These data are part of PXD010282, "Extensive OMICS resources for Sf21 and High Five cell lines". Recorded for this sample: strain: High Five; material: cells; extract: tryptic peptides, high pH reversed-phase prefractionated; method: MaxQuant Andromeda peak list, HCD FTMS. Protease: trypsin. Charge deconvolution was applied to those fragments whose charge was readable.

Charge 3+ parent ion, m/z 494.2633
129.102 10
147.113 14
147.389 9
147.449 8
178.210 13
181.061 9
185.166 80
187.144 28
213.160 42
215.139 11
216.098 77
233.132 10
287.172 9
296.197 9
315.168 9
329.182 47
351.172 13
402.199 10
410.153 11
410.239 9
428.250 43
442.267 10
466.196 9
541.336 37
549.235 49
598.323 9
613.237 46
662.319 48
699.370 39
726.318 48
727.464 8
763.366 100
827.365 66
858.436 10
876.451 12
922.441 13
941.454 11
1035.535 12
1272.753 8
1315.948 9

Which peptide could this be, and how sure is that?
IVSQLLTLM[Oxidation]DGM[Oxidation]K
Probability correct: 99%
Also possible: none

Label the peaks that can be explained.
147.113 y1 +K | 351.172 y3 +GM[Oxidation] | 466.196 y4 +D | 613.237 y5 +M[Oxidation] | 726.318 y6 +L | 827.365 y7 +T | 213.160 b2 +IV | 428.250 b4 +SQ | 541.336 b5 +L | 129.102 y1-H2O | 287.172 y3-CH4SO | 402.199 y4-CH4SO | 549.235 y5-CH4SO | 662.319 y6-CH4SO | 763.366 y7-CH4SO | 876.451 y8-CH4SO | 922.441 y8-H2O | 410.239 b4-H2O | 185.166 a2 | 187.144 int LT-CO | 215.139 int LT | 216.098 int SQ | 315.168 int VSQ | 329.182 int SQL | 442.267 int SQLL